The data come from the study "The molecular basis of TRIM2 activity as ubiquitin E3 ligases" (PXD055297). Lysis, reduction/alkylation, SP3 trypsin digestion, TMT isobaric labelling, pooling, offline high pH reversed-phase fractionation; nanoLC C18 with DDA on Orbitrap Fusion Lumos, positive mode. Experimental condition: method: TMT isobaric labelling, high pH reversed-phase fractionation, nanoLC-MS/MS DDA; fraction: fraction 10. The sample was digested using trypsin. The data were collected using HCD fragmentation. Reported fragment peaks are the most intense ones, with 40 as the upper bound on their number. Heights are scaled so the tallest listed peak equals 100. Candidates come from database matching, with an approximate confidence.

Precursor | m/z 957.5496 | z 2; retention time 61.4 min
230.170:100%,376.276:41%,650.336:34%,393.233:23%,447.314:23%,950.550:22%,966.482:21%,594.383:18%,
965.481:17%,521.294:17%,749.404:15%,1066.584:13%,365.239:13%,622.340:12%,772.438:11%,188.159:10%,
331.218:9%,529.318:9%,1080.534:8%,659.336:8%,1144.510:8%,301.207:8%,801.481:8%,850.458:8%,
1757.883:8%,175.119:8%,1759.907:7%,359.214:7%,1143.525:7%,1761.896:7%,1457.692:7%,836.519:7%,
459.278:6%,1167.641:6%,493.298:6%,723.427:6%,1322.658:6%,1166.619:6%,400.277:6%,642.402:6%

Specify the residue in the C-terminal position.
That is lysine (K).

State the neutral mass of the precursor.
It is 1913.085 Da, since (m/z − 1.00728) × 2 gives that value.

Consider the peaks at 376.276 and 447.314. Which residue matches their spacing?
That is a gap of 71.038, so it matches alanine (A) (residue mass 71.037).

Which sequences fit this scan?
(+229.16)-AVEIEIETPQQAK(+229.16) (very strong, 99%)

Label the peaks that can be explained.
230.170 -> cleaved tag | 376.276 -> y1 | 447.314 -> y2 | 749.404 -> y11-17^2 | 529.318 -> b3 | 301.207 -> b1 | 400.277 -> b2 | 642.402 -> b4

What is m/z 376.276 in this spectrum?
m/z 376.276 is labelled y1, which refers to the last residue (K), charge 1+.

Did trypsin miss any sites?
No missed sites.

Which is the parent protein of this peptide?
DNA repair protein complementing XP-C cells homolog (Xpc, P51612, Mus musculus), residues 158 to 170.

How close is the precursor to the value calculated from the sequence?
Using the theoretical m/z of 957.5510, one obtains an error of -1.5 ppm.